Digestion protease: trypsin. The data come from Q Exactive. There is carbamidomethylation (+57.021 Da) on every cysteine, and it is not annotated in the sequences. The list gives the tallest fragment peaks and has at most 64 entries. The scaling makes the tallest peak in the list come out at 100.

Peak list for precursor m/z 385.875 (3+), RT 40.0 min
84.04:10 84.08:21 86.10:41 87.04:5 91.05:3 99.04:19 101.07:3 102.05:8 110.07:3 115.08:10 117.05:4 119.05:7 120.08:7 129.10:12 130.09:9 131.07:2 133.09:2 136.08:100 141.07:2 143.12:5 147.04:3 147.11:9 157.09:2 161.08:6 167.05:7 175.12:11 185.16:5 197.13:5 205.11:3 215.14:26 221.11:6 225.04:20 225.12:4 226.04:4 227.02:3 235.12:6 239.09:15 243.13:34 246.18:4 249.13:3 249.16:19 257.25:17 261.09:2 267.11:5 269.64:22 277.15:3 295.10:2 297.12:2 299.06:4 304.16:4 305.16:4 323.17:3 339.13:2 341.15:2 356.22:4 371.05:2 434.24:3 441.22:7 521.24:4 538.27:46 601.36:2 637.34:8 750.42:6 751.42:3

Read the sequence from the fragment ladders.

The neutral mass calculated from the precursor m/z 385.875 and charge 3+ is 1154.603 Da.

Reading from the C-terminal end, the y series starts at water plus a proton (19.018):
y1 175.12: +156.10 = R
y2 304.16: +129.04 = E
y3 441.22: +137.06 = H
y4 538.27: +97.05 = P
y5 637.34: +99.07 = V
y6 750.42: +113.08 = L/I
Difference between MH+ and the last y ion: 405.19 = a stretch that the mass alone does not identify

Putting the steps together: [405.19 Da]LVPHER. This is not a full sequence. Leu and Ile weigh the same, so both are written L.

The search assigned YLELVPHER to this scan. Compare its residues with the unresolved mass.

The gap of 405.19 is YLE, calculated 405.190.
Its calculated mass is 1154.608 Da, and the precursor gives 1154.603.

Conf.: 99%
Identified fragments:
immonium E-18	84.04
immonium L/I	86.10
immonium E	102.05
immonium H	110.07
immonium Y	136.08
y1	175.12
internal VP	197.13
internal LE-28	215.14
y3(2+)	221.11
internal LE-18	225.12
internal PH	235.12
internal LE	243.13
a2	249.16
internal HE	267.11
y4(2+)	269.64
b2	277.15
y2	304.16
internal LEL	356.22
y3	441.22
y4-17	521.24
y4	538.27
y5	637.34
y6	750.42